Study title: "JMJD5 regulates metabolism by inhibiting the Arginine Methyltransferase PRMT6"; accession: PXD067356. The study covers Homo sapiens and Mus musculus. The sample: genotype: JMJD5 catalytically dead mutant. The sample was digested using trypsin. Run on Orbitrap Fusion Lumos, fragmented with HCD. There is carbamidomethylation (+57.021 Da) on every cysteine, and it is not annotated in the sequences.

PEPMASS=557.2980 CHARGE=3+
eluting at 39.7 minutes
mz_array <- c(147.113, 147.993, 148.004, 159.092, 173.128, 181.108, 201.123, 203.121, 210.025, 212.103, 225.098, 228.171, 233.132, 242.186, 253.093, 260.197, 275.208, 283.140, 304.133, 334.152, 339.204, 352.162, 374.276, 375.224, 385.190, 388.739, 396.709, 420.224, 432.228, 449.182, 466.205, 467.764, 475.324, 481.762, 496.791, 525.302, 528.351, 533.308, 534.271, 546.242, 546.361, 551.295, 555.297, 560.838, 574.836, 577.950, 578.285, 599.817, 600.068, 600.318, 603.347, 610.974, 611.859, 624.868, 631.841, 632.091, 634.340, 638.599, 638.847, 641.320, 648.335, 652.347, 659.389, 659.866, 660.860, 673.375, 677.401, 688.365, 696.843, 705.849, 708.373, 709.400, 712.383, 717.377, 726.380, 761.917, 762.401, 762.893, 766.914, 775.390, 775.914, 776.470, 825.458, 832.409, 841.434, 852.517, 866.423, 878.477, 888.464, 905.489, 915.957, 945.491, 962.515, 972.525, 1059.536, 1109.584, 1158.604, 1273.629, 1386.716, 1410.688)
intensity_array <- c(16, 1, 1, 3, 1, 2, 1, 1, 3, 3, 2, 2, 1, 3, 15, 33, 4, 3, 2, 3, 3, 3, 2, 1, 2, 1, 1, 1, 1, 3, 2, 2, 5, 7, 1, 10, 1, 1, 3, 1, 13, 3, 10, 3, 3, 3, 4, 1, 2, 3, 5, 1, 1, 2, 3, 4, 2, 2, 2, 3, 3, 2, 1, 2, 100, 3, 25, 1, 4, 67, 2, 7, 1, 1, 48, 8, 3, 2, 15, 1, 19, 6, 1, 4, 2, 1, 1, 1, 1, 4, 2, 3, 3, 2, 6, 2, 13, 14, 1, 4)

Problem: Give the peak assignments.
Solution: 147.11 (y1 +K); 260.20 (y2 +I); 375.22 (y3 +D); 708.37 (y5 +FW); 878.48 (y7 +AV); 659.87 (y11 2+); 709.40 (y12 2+ +V); 766.91 (y13 2+ +D); 253.09 (b2 +HD); 352.16 (b3 +V); 466.21 (b4 +N); 396.71 (b7 2+ +LGR); 432.23 (b8 2+ +A); 962.52 (b9 +V); 481.76 (b9 2+); 1109.58 (b10 +F); 555.30 (b10 2+); 648.34 (b11 2+ +W); 1410.69 (b12 +D); 705.85 (b12 2+); 242.19 (y2-H2O); 334.15 (b3-H2O); 449.18 (b4-NH3); 775.39 (b7-NH3); 945.49 (b9-NH3); 696.84 (b12-H2O 2+); 225.10 (a2); 551.30 (precursor-H2O 3+); 159.09 (immonium W)

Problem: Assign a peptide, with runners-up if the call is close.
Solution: HDVNLGRAVFWDIK - very high

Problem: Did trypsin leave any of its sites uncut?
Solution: 1: after R7.

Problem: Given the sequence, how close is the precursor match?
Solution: Against the calculated m/z of 557.2985, the error is -0.9 ppm.